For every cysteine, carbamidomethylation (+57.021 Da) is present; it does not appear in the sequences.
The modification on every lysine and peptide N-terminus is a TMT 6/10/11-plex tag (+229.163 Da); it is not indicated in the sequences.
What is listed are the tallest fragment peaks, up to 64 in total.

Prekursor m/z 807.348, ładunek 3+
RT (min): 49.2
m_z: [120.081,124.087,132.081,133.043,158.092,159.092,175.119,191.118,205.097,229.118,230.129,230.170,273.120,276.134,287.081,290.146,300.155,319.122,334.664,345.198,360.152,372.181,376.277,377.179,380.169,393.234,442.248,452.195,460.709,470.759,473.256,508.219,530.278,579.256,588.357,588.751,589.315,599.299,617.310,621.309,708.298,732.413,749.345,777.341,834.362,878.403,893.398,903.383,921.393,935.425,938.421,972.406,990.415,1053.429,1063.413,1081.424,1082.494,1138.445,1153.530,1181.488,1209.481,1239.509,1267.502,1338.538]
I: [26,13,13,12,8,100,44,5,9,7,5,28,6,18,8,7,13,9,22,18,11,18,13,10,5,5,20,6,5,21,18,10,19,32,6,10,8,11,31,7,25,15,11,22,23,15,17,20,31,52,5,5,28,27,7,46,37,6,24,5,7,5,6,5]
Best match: DQGSCGSCWAFGAVEAMSDR
Estimated confidence: very strong, 99%
Also possible: none close
Cleavages seen: 18 of 19 | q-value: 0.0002 | Order taken from the database: A13-V14
Peaks accounted for:
imm F 120.081
imm C(cam) 133.043
y1-NH3 158.092
imm W 159.092
y1 175.119
internal FG 205.097
internal VE 229.118
whole tag 230.170
y2-NH3 273.120
internal AFG 276.134
y2 290.146
internal AVE 300.155
b1 345.198
y3-NH3 360.152
y3 377.179
b2 473.256
y4 508.219
b3 530.278
y5 579.256
a4 589.315
b4-H2O 599.299
b4 617.310
y6 708.298
a5 749.345
b5 777.341
b6 834.362
y8 878.403
a7 893.398
b7-H2O 903.383
b7 921.393
y9 935.425
a8 1053.429
b8-H2O 1063.413
b8 1081.424
y10 1082.494
y11 1153.530
a9 1239.509
b9 1267.502
b10 1338.538

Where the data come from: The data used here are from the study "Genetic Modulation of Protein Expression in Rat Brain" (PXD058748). The biological source of the sample is Rattus norvegicus. Sample conditions: material: whole brain. The peptides result from digestion with trypsin. Recorded with HCD fragmentation (instrument: Orbitrap Fusion).